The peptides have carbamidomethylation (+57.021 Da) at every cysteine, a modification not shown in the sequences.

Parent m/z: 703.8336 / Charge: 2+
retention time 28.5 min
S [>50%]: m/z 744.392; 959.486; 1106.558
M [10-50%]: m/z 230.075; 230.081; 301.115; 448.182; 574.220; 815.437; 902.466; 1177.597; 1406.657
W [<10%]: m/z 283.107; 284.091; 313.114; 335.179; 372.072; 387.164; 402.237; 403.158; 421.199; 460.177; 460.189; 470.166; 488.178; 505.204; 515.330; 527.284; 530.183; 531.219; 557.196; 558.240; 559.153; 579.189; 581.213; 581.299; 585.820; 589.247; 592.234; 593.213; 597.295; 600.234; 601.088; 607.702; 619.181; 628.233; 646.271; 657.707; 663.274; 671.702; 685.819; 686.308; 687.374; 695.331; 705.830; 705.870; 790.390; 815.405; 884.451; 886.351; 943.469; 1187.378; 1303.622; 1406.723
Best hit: NDAFGSAGGDINIR
Confidence: 99%
Chemical formula: C58H91N19O22 | Cleavages seen: 8 of 13 | Protein match: TonB-dependent receptor (CCNA_00210, A0A0H3C4Q2) | Protein positions: 91-104 | Observed mass: 1405.653 Da | Residues the ladder does not order: N1-D2, G9-D10, I11-R14
Ions assigned: 230.075 (b2), 283.107 (b3-H2O), 284.091 (b3-NH3), 301.115 (b3), 448.182 (b4), 488.178 (b5-NH3), 505.204 (b5), 515.330 (y4), 574.220 (b6-H2O), 592.234 (b6), 663.274 (b7), 687.374 (y6), 695.331 (prec-NH3++), 744.392 (y7), 815.437 (y8), 884.451 (y9-H2O), 902.466 (y9), 959.486 (y10), 1106.558 (y11), 1177.597 (y12), 1406.657 (prec)

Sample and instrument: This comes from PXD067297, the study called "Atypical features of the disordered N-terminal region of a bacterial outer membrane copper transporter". The origin of the sample is Caulobacter vibrioides NA1000. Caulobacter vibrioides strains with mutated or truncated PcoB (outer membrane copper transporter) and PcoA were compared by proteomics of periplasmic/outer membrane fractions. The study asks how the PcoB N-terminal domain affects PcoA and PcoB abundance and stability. Sample details: strain: NA1000; medium: PYE. The sample was digested using trypsin. These spectra were measured on timsTOF Pro.